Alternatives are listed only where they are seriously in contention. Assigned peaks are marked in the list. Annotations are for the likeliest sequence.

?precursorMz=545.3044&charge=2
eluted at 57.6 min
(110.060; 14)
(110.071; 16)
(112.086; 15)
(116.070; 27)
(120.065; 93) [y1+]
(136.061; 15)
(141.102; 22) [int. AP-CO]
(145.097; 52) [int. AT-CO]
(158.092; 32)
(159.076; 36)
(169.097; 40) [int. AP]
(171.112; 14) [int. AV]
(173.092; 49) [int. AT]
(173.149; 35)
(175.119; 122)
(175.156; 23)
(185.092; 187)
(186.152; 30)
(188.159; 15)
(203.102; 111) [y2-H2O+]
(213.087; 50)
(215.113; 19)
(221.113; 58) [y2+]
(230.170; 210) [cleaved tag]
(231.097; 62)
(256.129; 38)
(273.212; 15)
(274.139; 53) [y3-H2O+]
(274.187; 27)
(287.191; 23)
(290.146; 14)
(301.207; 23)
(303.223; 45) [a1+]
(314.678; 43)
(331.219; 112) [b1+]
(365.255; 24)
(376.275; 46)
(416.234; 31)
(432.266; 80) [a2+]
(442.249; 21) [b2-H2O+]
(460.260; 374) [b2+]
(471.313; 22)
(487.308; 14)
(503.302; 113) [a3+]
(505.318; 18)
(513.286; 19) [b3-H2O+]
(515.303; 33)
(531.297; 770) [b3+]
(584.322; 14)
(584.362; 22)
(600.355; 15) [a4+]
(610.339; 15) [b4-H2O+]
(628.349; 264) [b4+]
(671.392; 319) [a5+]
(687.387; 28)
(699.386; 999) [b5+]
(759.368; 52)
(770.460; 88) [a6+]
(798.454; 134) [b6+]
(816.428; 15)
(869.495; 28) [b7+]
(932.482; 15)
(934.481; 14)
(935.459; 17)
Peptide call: [+229.1629]-TQ[+0.9840]APAVATT
Match confidence: 0.99
Could also be: none
PTMs: a TMT 6/10/11-plex tag on the N-terminus and deamidation on Q2
Matched intensity: 77%
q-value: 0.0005
Protein: Small ribosomal subunit protein uS5 (RPS2, P15880)
Species: Homo sapiens
Observed mass: 1088.594 Da

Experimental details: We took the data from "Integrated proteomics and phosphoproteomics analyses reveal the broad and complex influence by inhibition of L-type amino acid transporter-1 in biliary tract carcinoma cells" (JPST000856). Sample organism: Homo sapiens. Peptides were produced with trypsin as the protease. Instrument: Q Exactive.